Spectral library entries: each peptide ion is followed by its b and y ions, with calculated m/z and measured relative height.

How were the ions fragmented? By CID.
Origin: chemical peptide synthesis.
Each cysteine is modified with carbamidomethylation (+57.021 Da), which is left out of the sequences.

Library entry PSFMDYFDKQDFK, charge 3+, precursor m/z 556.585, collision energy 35
peak 185.092 / 5 "b2";
peak 269.137 / 3 "y4^2";
peak 294.181 / 70 "y2";
peak 332.160 / 4 "b3";
peak 333.184 / 4 "y5^2";
peak 390.698 / 2 "y6^2";
peak 409.208 / 3 "y3";
peak 463.201 / 4 "b4";
peak 464.232 / 4 "y7^2";
peak 537.267 / 14 "y4";
peak 545.764 / 59 "y8^2";
peak 578.228 / 27 "b5";
peak 603.277 / 5 "y9^2";
peak 630.274 / 5 "b10^2";
peak 665.362 / 6 "y5";
peak 668.798 / 13 "y10^2";
peak 687.787 / 100 "b11^2";
peak 741.291 / 6 "b6";
peak 742.332 / 71 "y11^2";
peak 761.321 / 2 "b12^2";
peak 780.389 / 8 "y6";
peak 785.848 / 42 "y12^2";
peak 888.360 / 2 "b7";
peak 927.457 / 2 "y7";
peak 1003.387 / 5 "b8";
peak 1131.482 / 2 "b9"

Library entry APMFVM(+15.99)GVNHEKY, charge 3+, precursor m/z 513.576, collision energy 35
peak 169.097 / 6 "b2";
peak 182.081 / 6 "y1";
peak 310.176 / 3 "y2";
peak 423.709 / 6 "y7^2";
peak 439.219 / 3 "y3";
peak 447.206 / 6 "b4";
peak 497.227 / 16 "y8^2";
peak 546.274 / 29 "b5";
peak 615.276 / 6 "b11^2";
peak 620.295 / 100 "y10^2";
peak 679.323 / 32 "b12^2";
peak 685.815 / 100 "y11^2";
peak 690.321 / 10 "y5";
peak 734.342 / 23 "y12^2";
peak 846.410 / 6 "y7"

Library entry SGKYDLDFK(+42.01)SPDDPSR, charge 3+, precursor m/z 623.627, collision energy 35
peak 262.151 / 2 "y2";
peak 273.156 / 8 "b3";
peak 343.659 / 54 "y6^2";
peak 359.204 / 28 "y3";
peak 387.175 / 36 "y7^2";
peak 390.182 / 2 "b7^2";
peak 436.219 / 3 "b4";
peak 463.716 / 10 "b8^2";
peak 472.228 / 21 "y8^2";
peak 474.231 / 9 "y4";
peak 545.762 / 24 "y9^2";
peak 548.769 / 47 "b9^2";
peak 551.246 / 7 "b5";
peak 589.258 / 11 "y5";
peak 592.285 / 50 "b10^2";
peak 603.275 / 12 "y10^2";
peak 659.817 / 5 "y11^2";
peak 664.330 / 11 "b6";
peak 686.310 / 100 "y6";
peak 698.325 / 5 "b12^2";
peak 717.331 / 3 "y12^2";
peak 755.838 / 13 "b13^2";
peak 773.342 / 98 "y7";
peak 779.357 / 19 "b7";
peak 798.862 / 3 "y13^2";
peak 804.365 / 3 "b14^2";
peak 847.881 / 3 "b15^2";
peak 862.910 / 2 "y14^2";
peak 926.425 / 14 "b8";
peak 943.448 / 17 "y8";
peak 1090.516 / 1 "y9";
peak 1096.531 / 18 "b9";
peak 1183.563 / 17 "b10"

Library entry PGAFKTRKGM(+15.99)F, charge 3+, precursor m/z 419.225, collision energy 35
peak 155.081 / 6 "b2";
peak 166.086 / 6 "y1";
peak 370.143 / 97 "y3";
peak 378.197 / 6 "y6^2";
peak 379.719 / 3 "b7^2";
peak 442.245 / 6 "y7^2";
peak 443.767 / 3 "b8^2";
peak 515.779 / 12 "y8^2";
peak 545.795 / 18 "b10^2";
peak 551.297 / 38 "y9^2";
peak 579.808 / 100 "y10^2";
peak 755.387 / 3 "y6"

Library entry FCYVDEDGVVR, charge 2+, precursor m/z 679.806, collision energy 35
peak 274.187 / 6 "y2";
peak 308.106 / 33 "b2";
peak 373.256 / 2 "y3";
peak 430.277 / 15 "y4";
peak 471.170 / 26 "b3";
peak 526.256 / 2 "y9^2";
peak 545.304 / 12 "y5";
peak 570.238 / 14 "b4";
peak 606.272 / 8 "y10^2";
peak 674.347 / 2 "y6";
peak 685.265 / 2 "b5";
peak 789.374 / 69 "y7";
peak 814.308 / 3 "b6";
peak 888.442 / 54 "y8";
peak 929.335 / 5 "b7";
peak 1051.505 / 100 "y9";
peak 1085.424 / 5 "b9";
peak 1184.493 / 5 "b10"

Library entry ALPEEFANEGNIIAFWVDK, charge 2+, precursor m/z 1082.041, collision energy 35
peak 361.208 / 4 "y3";
peak 547.287 / 20 "y4";
peak 687.335 / 3 "b6";
peak 694.356 / 13 "y5";
peak 758.372 / 5 "b7";
peak 765.393 / 28 "y6";
peak 872.415 / 2 "b8";
peak 878.477 / 17 "y7";
peak 989.981 / 100 "y17^2";
peak 991.561 / 6 "y8";
peak 1001.457 / 7 "b9";
peak 1058.479 / 1 "b10";
peak 1105.604 / 3 "y9";
peak 1162.625 / 18 "y10";
peak 1172.522 / 2 "b11";
peak 1285.606 / 11 "b12";
peak 1291.668 / 6 "y11";
peak 1398.690 / 13 "b13";
peak 1405.711 / 12 "y12";
peak 1469.727 / 8 "b14";
peak 1476.748 / 9 "y13";
peak 1616.796 / 15 "b15";
peak 1623.817 / 5 "y14";
peak 1752.859 / 2 "y15";
peak 1802.875 / 6 "b16";
peak 1901.943 / 2 "b17"

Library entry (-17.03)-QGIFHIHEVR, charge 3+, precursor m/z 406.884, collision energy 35
peak 169.061 / 2 "b2";
peak 175.119 / 6 "y1";
peak 270.648 / 19 "y4^2";
peak 274.187 / 36 "y2";
peak 282.145 / 3 "b3";
peak 327.190 / 34 "y5^2";
peak 340.182 / 1 "b6^2";
peak 395.720 / 100 "y6^2";
peak 408.711 / 1 "b7^2";
peak 469.254 / 55 "y7^2";
peak 473.233 / 5 "b8^2";
peak 522.767 / 1 "b9^2";
peak 525.796 / 3 "y8^2";
peak 540.289 / 27 "y4";
peak 554.307 / 1 "y9^2";
peak 566.272 / 11 "b5";
peak 653.373 / 13 "y5";
peak 679.356 / 6 "b6";
peak 816.415 / 1 "b7"

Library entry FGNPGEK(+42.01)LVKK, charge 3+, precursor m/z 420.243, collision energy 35
peak 147.113 / 2 "y1";
peak 205.097 / 8 "b2";
peak 275.208 / 1 "y2";
peak 319.140 / 6 "b3";
peak 329.237 / 3 "y5^2";
peak 374.276 / 1 "y3";
peak 470.795 / 45 "y8^2";
peak 487.360 / 2 "y4";
peak 527.816 / 49 "y9^2";
peak 556.327 / 100 "y10^2";
peak 657.466 / 1 "y5";
peak 984.515 / 1 "b9"

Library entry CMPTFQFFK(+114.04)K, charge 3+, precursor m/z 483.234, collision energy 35
peak 147.113 / 2 "y1";
peak 268.663 / 3 "y3^2";
peak 292.078 / 14 "b2";
peak 342.197 / 20 "y4^2";
peak 389.131 / 13 "b3";
peak 406.227 / 14 "y5^2";
peak 490.179 / 10 "b4";
peak 536.319 / 39 "y3";
peak 578.811 / 100 "y8^2";
peak 637.247 / 19 "b5";
peak 644.331 / 1 "y9^2";
peak 651.294 / 3 "b9^2";
peak 683.388 / 60 "y4";
peak 765.306 / 22 "b6";
peak 811.446 / 3 "y5";
peak 912.374 / 3 "b7"

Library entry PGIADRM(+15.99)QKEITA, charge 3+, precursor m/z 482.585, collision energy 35
peak 155.081 / 7 "b2";
peak 191.103 / 7 "y2";
peak 268.166 / 5 "b3";
peak 339.203 / 2 "b4";
peak 433.229 / 2 "y4";
peak 443.216 / 2 "b8^2";
peak 454.230 / 9 "b5";
peak 496.763 / 12 "y8^2";
peak 507.263 / 5 "b9^2";
peak 554.277 / 9 "y9^2";
peak 571.785 / 7 "b10^2";
peak 589.795 / 28 "y10^2";
peak 628.327 / 18 "b11^2";
peak 646.337 / 46 "y11^2";
peak 674.848 / 100 "y12^2";
peak 678.851 / 21 "b12^2";
peak 689.383 / 2 "y6"

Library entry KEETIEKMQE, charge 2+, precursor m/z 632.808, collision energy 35
peak 258.145 / 57 "b2";
peak 276.119 / 17 "y2";
peak 387.187 / 17 "b3";
peak 389.194 / 8 "y6^2";
peak 407.159 / 26 "y3";
peak 429.732 / 2 "b7^2";
peak 439.718 / 2 "y7^2";
peak 488.235 / 12 "b4";
peak 495.252 / 14 "b8^2";
peak 504.239 / 11 "y8^2";
peak 535.254 / 69 "y4";
peak 559.282 / 60 "b9^2";
peak 568.761 / 28 "y9^2";
peak 601.319 / 66 "b5";
peak 664.297 / 92 "y5";
peak 730.362 / 75 "b6";
peak 777.381 / 43 "y6";
peak 858.457 / 69 "b7";
peak 878.429 / 66 "y7";
peak 989.497 / 89 "b8";
peak 1007.471 / 83 "y8";
peak 1117.556 / 5 "b9";
peak 1136.514 / 100 "y9"

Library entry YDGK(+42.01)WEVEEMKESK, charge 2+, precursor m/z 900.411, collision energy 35
peak 279.098 / 1 "b2";
peak 336.119 / 1 "b3";
peak 363.187 / 5 "y3";
peak 460.711 / 1 "b7^2";
peak 491.282 / 5 "y4";
peak 506.225 / 7 "b4";
peak 622.323 / 12 "y5";
peak 647.803 / 5 "y10^2";
peak 655.274 / 1 "b10^2";
peak 692.304 / 7 "b5";
peak 732.856 / 9 "y11^2";
peak 751.365 / 15 "y6";
peak 761.366 / 100 "y12^2";
peak 783.843 / 1 "b12^2";
peak 818.880 / 8 "y13^2";
peak 821.346 / 7 "b6";
peak 827.359 / 2 "b13^2";
peak 880.408 / 33 "y7";
peak 920.415 / 5 "b7";
peak 979.477 / 28 "y8";
peak 1049.457 / 6 "b8";
peak 1108.519 / 37 "y9";
peak 1178.500 / 6 "b9";
peak 1294.598 / 57 "y10";
peak 1309.541 / 7 "b10";
peak 1437.635 / 2 "b11";
peak 1521.725 / 2 "y12";
peak 1566.678 / 15 "b12";
peak 1653.710 / 5 "b13"

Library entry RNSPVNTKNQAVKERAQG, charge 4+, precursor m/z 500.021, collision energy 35
peak 216.122 / 1 "y4^2";
peak 228.122 / 13 "b4^2";
peak 271.151 / 4 "b2";
peak 277.656 / 3 "b5^2";
peak 334.677 / 2 "b6^2";
peak 344.690 / 10 "y6^2";
peak 358.183 / 33 "b3";
peak 367.532 / 1 "y10^3";
peak 380.535 / 1 "b10^3";
peak 385.201 / 4 "b7^2";
peak 394.225 / 5 "y7^2";
peak 404.214 / 3 "b11^3";
peak 410.230 / 4 "y11^3";
peak 429.743 / 2 "y8^2";
peak 431.236 / 6 "y4";
peak 443.913 / 12 "y12^3";
peak 449.249 / 2 "b8^2";
peak 455.236 / 8 "b4";
peak 481.927 / 48 "y13^3";
peak 493.773 / 14 "y9^2";
peak 506.270 / 2 "b9^2";
peak 514.950 / 2 "y14^3";
peak 522.950 / 3 "b14^3";
peak 547.301 / 4 "y15^3";
peak 550.794 / 35 "y10^2";
peak 554.305 / 31 "b5";
peak 560.279 / 23 "y5";
peak 570.299 / 13 "b10^2";
peak 574.983 / 2 "b15^3";
peak 598.662 / 7 "b16^3";
peak 605.818 / 18 "b11^2";
peak 614.841 / 32 "y11^2";
peak 641.349 / 8 "b17^3";
peak 655.352 / 9 "b12^2";
peak 665.365 / 46 "y12^2";
peak 668.347 / 12 "b6";
peak 688.374 / 29 "y6";
peak 719.400 / 1 "b13^2";
peak 722.387 / 100 "y13^2";
peak 769.395 / 7 "b7";
peak 771.921 / 2 "y14^2";
peak 787.442 / 8 "y7";
peak 858.479 / 2 "y8";
peak 897.490 / 2 "b8"

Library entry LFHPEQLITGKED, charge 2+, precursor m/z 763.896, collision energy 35
peak 263.087 / 3 "y2";
peak 388.213 / 2 "y7^2";
peak 391.182 / 12 "y3";
peak 398.219 / 46 "b3";
peak 433.232 / 1 "b7^2";
peak 448.204 / 11 "y4";
peak 489.774 / 2 "b8^2";
peak 495.271 / 3 "b4";
peak 516.764 / 2 "y9^2";
peak 540.298 / 2 "b9^2";
peak 549.251 / 32 "y5";
peak 565.290 / 11 "y10^2";
peak 624.314 / 7 "b5";
peak 632.856 / 11 "b11^2";
peak 633.820 / 53 "y11^2";
peak 662.336 / 12 "y6";
peak 697.377 / 41 "b12^2";
peak 707.354 / 7 "y12^2";
peak 752.373 / 5 "b6";
peak 775.420 / 5 "y7";
peak 865.457 / 18 "b7";
peak 903.478 / 6 "y8";
peak 978.541 / 56 "b8";
peak 1032.521 / 7 "y9";
peak 1079.588 / 18 "b9";
peak 1129.573 / 100 "y10";
peak 1136.610 / 19 "b10";
peak 1264.705 / 7 "b11";
peak 1266.632 / 7 "y11"